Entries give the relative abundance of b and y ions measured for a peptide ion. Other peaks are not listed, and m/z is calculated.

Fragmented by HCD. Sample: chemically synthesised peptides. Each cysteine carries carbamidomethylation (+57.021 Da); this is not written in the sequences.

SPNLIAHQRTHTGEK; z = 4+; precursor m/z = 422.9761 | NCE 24
- 147.113:77 y(1)
- 185.092:250 b(2)
- 333.177:19 y(3)
- 365.188:77 y(9)^3
- 388.867:77 y(10)^3
- 412.219:77 b(4)
- 414.720:77 y(7)^2
- 419.227:154 b(11)^3
- 426.562:269 y(11)^3
- 434.225:58 y(4)
- 464.257:346 y(12)^3
- 478.749:211 y(8)^2
- 502.271:845 y(13)^3
- 514.931:96 b(14)^3
- 525.303:19 b(5)
- 534.622:999 y(14)^3
- 547.279:211 y(9)^2
- 582.797:577 y(10)^2
- 639.339:634 y(11)^2
- 695.881:135 y(12)^2
- 752.903:96 y(13)^2

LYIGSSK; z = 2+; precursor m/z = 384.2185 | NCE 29
- 147.113:110 y(1)
- 234.145:250 y(2)
- 277.155:230 b(2)
- 321.177:170 y(3)
- 378.198:599 y(4)
- 491.282:999 y(5)
- 654.346:440 y(6)

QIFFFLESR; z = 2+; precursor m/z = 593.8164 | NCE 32
- 175.119:100 y(1)
- 242.150:160 b(2)
- 262.151:220 y(2)
- 389.218:60 b(3)
- 391.194:110 y(3)
- 504.278:270 y(4)
- 651.346:490 y(5)
- 798.414:390 y(6)
- 945.483:999 y(7)
- 1058.567:50 y(8)

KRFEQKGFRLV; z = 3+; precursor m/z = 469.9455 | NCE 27
- 118.086:30 y(1)
- 281.161:30 b(4)^2
- 285.203:30 b(2)
- 345.190:30 b(5)^2
- 360.232:50 y(6)^2
- 387.271:30 y(3)
- 409.238:360 b(6)^2
- 424.261:60 y(7)^2
- 437.748:70 b(7)^2
- 534.340:140 y(4)
- 561.314:270 b(4)
- 562.317:80 y(9)^2
- 589.333:20 b(9)^2
- 591.361:999 y(5)
- 640.367:50 y(10)^2
- 689.373:250 b(5)
- 719.456:190 y(6)
- 817.468:20 b(6)
- 847.515:20 y(7)

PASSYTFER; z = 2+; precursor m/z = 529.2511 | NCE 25
- 169.097:440 b(2)
- 175.119:50 y(1)
- 256.129:120 b(3)
- 304.162:10 y(2)
- 343.161:40 b(4)
- 451.230:40 y(3)
- 506.225:20 b(5)
- 552.278:140 y(4)
- 607.272:10 b(6)
- 715.341:150 y(5)
- 802.373:210 y(6)
- 883.383:10 b(8)
- 889.405:999 y(7)
- 960.442:450 y(8)

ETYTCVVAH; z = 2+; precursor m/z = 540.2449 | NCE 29
- 156.077:659 y(1)
- 227.114:609 y(2)
- 231.098:320 b(2)
- 326.182:500 y(3)
- 343.668:350 y(6)^2
- 425.251:330 y(4)
- 585.281:639 y(5)
- 686.329:999 y(6)
- 849.392:529 y(7)

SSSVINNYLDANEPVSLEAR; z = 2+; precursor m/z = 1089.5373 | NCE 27
- 175.071:10 b(2)
- 175.119:110 y(1)
- 246.156:250 y(2)
- 262.103:80 b(3)
- 361.172:330 b(4)
- 375.199:310 y(3)
- 474.256:150 b(5)
- 488.283:130 y(4)
- 543.283:10 y(10)^2
- 575.315:410 y(5)
- 588.299:50 b(6)
- 674.383:20 y(6)
- 702.342:80 b(7)
- 771.436:999 y(7)
- 865.405:160 b(8)
- 900.479:270 y(8)
- 909.455:30 y(16)^2
- 958.989:20 y(17)^2
- 978.489:60 b(9)
- 1002.505:10 y(18)^2
- 1014.521:410 y(9)
- 1085.559:440 y(10)
- 1093.516:70 b(10)
- 1164.553:30 b(11)
- 1200.585:739 y(11)
- 1278.596:30 b(12)
- 1313.670:709 y(12)
- 1407.639:90 b(13)
- 1476.733:270 y(13)
- 1590.776:220 y(14)
- 1704.819:310 y(15)
- 1817.903:70 y(16)

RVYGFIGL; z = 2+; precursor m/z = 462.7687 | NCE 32
- 132.102:410 y(1)
- 189.123:549 y(2)
- 256.177:20 b(2)
- 302.207:40 y(3)
- 419.240:20 b(3)
- 476.262:200 b(4)
- 623.330:999 b(5)
- 736.414:350 b(6)
- 793.436:300 b(7)

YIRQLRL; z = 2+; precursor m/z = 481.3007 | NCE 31
- 132.102:292 y(1)
- 277.155:439 b(2)
- 288.203:171 y(2)
- 343.227:292 y(5)^2
- 399.769:122 y(6)^2
- 401.287:219 y(3)
- 415.753:999 b(6)^2
- 433.256:414 b(3)
- 529.346:828 y(4)
- 561.314:292 b(4)
- 674.398:658 b(5)

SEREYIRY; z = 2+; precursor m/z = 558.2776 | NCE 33
- 182.081:999 y(1)
- 217.082:470 b(2)
- 333.148:48 b(5)^2
- 338.182:301 y(2)
- 373.183:313 b(3)
- 450.240:999 y(6)^2
- 451.266:373 y(3)
- 467.741:939 b(7)^2
- 502.226:313 b(4)
- 514.762:84 y(7)^2
- 614.330:638 y(4)
- 665.289:927 b(5)
- 743.372:831 y(5)
- 778.373:855 b(6)

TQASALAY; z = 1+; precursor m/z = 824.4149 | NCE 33
- 182.081:50 y(1)
- 230.114:999 b(2)
- 253.118:80 y(2)
- 301.151:549 b(3)
- 388.183:140 b(4)
- 459.220:230 b(5)
- 572.304:140 b(6)
- 643.341:60 b(7)